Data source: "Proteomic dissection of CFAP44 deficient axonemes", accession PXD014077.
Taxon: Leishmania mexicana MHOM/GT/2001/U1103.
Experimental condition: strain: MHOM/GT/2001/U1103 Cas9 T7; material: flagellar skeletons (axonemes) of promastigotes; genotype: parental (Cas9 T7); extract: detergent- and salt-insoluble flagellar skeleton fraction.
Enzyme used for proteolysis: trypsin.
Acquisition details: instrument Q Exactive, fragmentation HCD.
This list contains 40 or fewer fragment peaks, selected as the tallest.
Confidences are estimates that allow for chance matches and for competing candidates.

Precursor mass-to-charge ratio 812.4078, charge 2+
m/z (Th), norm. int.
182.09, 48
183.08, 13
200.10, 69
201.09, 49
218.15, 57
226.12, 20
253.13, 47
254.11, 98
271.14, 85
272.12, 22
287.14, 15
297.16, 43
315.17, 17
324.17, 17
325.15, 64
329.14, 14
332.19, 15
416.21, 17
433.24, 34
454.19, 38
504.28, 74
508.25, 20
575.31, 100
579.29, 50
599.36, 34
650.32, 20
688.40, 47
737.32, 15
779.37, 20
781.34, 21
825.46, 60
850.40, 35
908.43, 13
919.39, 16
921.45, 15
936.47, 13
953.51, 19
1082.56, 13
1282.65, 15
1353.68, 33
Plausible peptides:
- QAAAEAEQHLAATNAK, probability 0.99
PTMs: none | Formula: C67H110N22O25 | Monoisotopic mass: 1622.8012 Da | Precursor mass error: -0.1 ppm | Measured neutral mass: 1622.801 Da | Order not fixed by the main ion series: Q1-A2, E5-A6, A15-K16
Fragment matches: 218.15: y2 | 332.19: y3 | 433.24: y4 | 504.28: y5 | 575.31: y6 | 688.40: y7 | 825.46: y8 | 953.51: y9 | 1082.56: y10 | 1282.65: y12 | 1353.68: y13 | 200.10: b2 | 271.14: b3 | 315.17: y3-NH3 | 416.21: y4-NH3 | 182.09: b2-H2O | 183.08: b2-NH3 | 253.13: b3-H2O | 254.11: b3-NH3 | 324.17: b4-H2O | 325.15: b4-NH3 | 454.19: b5-NH3 | 781.34: b8-H2O | 919.39: b9-NH3 | 201.09: int. AE | 272.12: int. AAE | 287.14: int. ATN | 329.14: int. AEQ | 508.25: int. EQHL